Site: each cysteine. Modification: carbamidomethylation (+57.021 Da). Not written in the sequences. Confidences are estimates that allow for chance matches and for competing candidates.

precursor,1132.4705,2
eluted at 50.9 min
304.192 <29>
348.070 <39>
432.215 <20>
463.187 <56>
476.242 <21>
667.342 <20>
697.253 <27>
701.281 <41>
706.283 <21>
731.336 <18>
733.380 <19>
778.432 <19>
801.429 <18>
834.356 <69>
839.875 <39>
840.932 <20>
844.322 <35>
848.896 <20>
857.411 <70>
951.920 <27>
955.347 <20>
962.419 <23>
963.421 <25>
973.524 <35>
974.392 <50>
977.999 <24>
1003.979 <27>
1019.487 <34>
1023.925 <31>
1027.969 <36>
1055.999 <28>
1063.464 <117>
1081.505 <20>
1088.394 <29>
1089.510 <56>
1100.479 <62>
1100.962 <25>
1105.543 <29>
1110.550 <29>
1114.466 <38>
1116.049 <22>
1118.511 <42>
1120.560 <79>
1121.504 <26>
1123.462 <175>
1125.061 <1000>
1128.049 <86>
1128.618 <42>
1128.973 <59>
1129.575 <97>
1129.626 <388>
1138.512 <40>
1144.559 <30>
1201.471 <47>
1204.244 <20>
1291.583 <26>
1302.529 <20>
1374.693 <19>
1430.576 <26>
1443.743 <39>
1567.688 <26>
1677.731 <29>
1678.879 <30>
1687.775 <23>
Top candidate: TDVM(ox)SM(ox)FEDLTQDDQDSVR 0.99
Mods: oxidation on M4 and oxidation on M6; Precursor error: +0.3 ppm; Explained intensity: 20%; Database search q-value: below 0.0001; Neutral mass: 2262.926 Da; Order not fixed by the main ion series: T1-M4, S5-M6, D13-Q15, D16-R19
Peak identities:
b4	463.187
y4	476.242
b6	697.253
y7	834.356
b7	844.322
b8-H2O	955.347
y8	962.419
y8 isotope	963.421
y9	1063.464
b9	1088.394
precursor-H2O++	1123.462
b10	1201.471
y11	1291.583
b11	1302.529
b12	1430.576
y13	1567.688

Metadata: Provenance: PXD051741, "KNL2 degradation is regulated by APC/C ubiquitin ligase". The sample was taken from Arabidopsis thaliana. Proteins were proteolysed with trypsin. Instrument used: maXis.